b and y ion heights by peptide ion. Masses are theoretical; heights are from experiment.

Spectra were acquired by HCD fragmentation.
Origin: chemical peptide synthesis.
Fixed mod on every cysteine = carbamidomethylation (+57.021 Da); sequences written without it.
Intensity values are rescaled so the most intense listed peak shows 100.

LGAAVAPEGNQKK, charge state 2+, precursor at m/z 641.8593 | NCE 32
<pre>
147.113(2) y1;
171.113(15) b2;
242.150(36) b3;
275.208(2) y2;
313.187(33) b4;
400.717(10) y7^2;
403.266(1) y3;
412.255(14) b5;
436.235(7) y8^2;
483.293(8) b6;
485.769(3) y9^2;
517.309(1) y4;
521.288(10) y10^2;
556.807(6) y11^2;
574.331(9) y5;
585.317(5) y12^2;
703.373(4) y6;
800.426(100) y7;
871.463(77) y8;
970.532(25) y9;
1041.569(7) y10;
1112.606(1) y11;
1169.627(2) y12
</pre>

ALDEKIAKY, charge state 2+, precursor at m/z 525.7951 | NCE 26
<pre>
182.081(24) y1;
185.128(40) b2;
300.155(15) b3;
310.176(15) y2;
376.221(4) y6^2;
381.213(10) y3;
429.198(10) b4;
433.735(31) y7^2;
435.258(15) b8^2;
490.277(32) y8^2;
494.297(11) y4;
557.293(19) b5;
622.392(13) y5;
670.377(20) b6;
741.414(32) b7;
751.435(19) y6;
866.462(100) y7;
869.509(13) b8;
979.546(3) y8
</pre>

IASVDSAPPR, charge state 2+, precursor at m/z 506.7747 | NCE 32
<pre>
175.119(10) y1;
185.128(38) b2;
272.160(17) b3;
369.224(41) y3;
371.229(2) b4;
440.262(14) y4;
527.294(54) y5;
642.321(100) y6;
741.378(23) b8;
828.421(95) y8;
899.458(40) y9
</pre>

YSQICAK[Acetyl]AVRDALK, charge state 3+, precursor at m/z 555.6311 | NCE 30
<pre>
147.113(27) y1;
251.103(18) b2;
260.197(8) y2;
331.234(10) y3;
379.161(8) b3;
471.790(6) y8^2;
492.245(3) b4;
507.309(20) y9^2;
587.324(91) y10^2;
602.362(5) y5;
643.866(91) y11^2;
701.430(3) y6;
707.895(49) y12^2;
751.411(100) y13^2;
772.468(12) y7;
942.573(7) y8;
1013.610(8) y9;
1173.641(10) y10
</pre>

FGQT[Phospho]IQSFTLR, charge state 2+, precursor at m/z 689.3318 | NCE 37
<pre>
175.119(35) y1;
205.097(10) b2;
288.203(21) y2;
389.251(15) y3;
536.319(11) y4;
623.351(55) y5;
751.410(100) y6;
864.494(45) y7
</pre>

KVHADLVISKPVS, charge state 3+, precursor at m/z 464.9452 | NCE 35
<pre>
106.050(9) y1;
205.118(4) y2;
228.171(1) b2;
276.150(23) b5^2;
302.171(100) y3;
315.695(4) y6^2;
332.692(23) b6^2;
365.230(6) b3;
382.227(9) b7^2;
430.266(16) y4;
436.267(3) b4;
517.298(42) y5;
551.294(29) b5;
630.382(34) y6;
664.378(47) b6;
729.451(4) y7;
763.446(21) b7;
876.530(1) b8
</pre>

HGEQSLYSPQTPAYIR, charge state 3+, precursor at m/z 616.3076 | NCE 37
<pre>
175.119(19) y1;
195.088(12) b2;
270.114(2) b5^2;
288.203(5) y2;
310.182(14) y5^2;
324.130(10) b3;
451.266(10) y3;
451.704(2) b8^2;
452.189(15) b4;
473.261(10) y8^2;
522.303(17) y4;
539.221(32) b5;
619.356(100) y5;
652.305(45) b6;
720.404(46) y6;
815.368(20) b7;
848.462(20) y7;
902.400(14) b8;
945.515(41) y8;
1032.547(10) y9;
1127.512(1) b10;
1195.611(4) y10
</pre>

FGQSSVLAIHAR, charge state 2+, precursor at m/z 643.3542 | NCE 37
<pre>
175.119(26) y1;
205.097(24) b2;
246.156(17) y2;
333.156(19) b3;
340.714(3) y6^2;
383.215(39) y3;
420.188(5) b4;
496.299(32) y4;
567.336(70) y5;
680.420(100) y6;
779.489(48) y7;
866.521(62) y8;
953.553(94) y9;
1081.611(5) y10;
1138.633(13) y11
</pre>

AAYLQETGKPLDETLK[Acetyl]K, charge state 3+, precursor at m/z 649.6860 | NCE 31
<pre>
143.081(7) b2;
147.113(30) y1;
306.145(47) b3;
317.218(26) y2;
419.229(6) b4;
493.282(8) y8^2;
531.350(7) y4;
585.840(9) y10^2;
636.364(27) y11^2;
660.393(19) y5;
676.330(5) b6;
700.885(37) y12^2;
764.914(51) y13^2;
775.420(19) y6;
821.457(69) y14^2;
902.988(31) y15^2;
985.556(100) y8;
1170.673(6) y10;
1271.721(5) y11
</pre>